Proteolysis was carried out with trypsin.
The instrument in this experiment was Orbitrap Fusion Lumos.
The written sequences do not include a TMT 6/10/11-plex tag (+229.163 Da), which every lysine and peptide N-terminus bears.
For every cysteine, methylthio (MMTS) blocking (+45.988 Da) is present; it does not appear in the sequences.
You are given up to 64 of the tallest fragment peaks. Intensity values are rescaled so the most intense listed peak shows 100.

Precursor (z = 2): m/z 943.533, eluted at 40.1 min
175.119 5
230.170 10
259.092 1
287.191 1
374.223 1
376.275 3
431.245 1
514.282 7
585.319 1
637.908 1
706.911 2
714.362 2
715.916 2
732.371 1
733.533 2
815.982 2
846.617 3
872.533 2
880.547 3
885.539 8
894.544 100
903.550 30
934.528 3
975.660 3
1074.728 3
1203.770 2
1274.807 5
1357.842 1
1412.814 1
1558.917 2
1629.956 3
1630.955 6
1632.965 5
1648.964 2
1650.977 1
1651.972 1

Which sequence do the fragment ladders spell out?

The precursor, m/z 943.533 with charge state 2+, has neutral mass 1885.051 Da.

Reading the y ions from the C-terminus, with water plus a proton (19.018) as the start:
y1 376.275: +357.257 = K(+229.16)
y2 733.533: +357.258 = K(+229.16)
y3 846.617: +113.084 = L/I
y4 975.660: +129.043 = E
y5 1074.728: +99.068 = V
y6 1203.770: +129.042 = E
y7 1274.807: +71.037 = A
Intact peptide (MH+) less the final y ion: 611.25 = an unresolved gap

b-ion ladder, read starting at the N-terminus, from a single proton (1.007):
b1 287.191: +286.184 = G with the terminal +229.16
b2 374.223: +87.032 = S
b3 431.245: +57.022 = G

The complement of y 1274.807 lies 181.01 from b 431.245: T(+79.97)

So the match is GSGT[Phospho]AEVELKK, and its mass works out to 1885.053 Da. Caveat: nothing in these steps tells L from I.

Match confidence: firm, 99%
Assigned peaks:
376.275  y1
733.533  y2
846.617  y3
975.660  y4
1074.728  y5
1203.770  y6
1274.807  y7
637.908  y7^2
287.191  b1
374.223  b2
431.245  b3
1357.842  y8-H3PO4
514.282  b4-H3PO4
585.319  b5-H3PO4
714.362  b6-H3PO4
1412.814  b10-H3PO4
706.911  b10-H3PO4^2
894.544  prec-H3PO4^2
934.528  prec-H2O^2
230.170  whole tag